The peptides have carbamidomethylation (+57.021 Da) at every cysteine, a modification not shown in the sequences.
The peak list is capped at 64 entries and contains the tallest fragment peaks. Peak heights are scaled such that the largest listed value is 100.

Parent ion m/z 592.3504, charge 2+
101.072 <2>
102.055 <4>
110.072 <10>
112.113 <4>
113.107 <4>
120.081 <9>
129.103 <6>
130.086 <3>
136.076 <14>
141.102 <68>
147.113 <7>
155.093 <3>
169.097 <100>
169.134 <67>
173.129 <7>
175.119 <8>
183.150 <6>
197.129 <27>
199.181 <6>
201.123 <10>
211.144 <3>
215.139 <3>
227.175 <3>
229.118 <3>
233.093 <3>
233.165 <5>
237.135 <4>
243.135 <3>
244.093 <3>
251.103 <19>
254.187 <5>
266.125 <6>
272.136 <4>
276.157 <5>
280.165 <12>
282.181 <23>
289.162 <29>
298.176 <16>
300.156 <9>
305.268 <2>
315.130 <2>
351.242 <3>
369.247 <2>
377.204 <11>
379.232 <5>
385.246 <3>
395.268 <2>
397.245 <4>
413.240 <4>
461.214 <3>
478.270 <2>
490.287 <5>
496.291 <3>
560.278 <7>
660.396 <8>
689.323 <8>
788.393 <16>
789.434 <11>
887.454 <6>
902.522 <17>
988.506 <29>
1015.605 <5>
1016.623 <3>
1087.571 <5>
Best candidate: (+26.02)-AAIIEGLLTEK, probability 0.85
PTMs: an acetaldehyde adduct on the N-terminus | Mass error: +0.2 ppm | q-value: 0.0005 | Protein match: DNA topoisomerase (topB, Q0K5G1) | Organism: Cupriavidus necator | Stretches of unproven order: A1-A2, G6-L7
Annotated peaks:
147.113  y1
276.157  y2
377.204  y3
490.287  y4
660.396  y6
789.434  y7
902.522  y8
1015.605  y9
169.097  b2
282.181  b3
395.268  b4
129.103  y1-H2O
130.086  y1-NH3
141.102  a2
254.187  a3
300.156  IEG internal
385.246  GLLT internal
413.240  IIEG internal
102.055  Imm-E

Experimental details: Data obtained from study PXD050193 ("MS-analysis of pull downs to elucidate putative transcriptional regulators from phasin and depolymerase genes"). The material is from Cupriavidus necator H16. Digestion protease: trypsin. Which instrument? Q Exactive HF. Processing: isotope clusters collapsed and converted to charge 1; other peaks left as measured.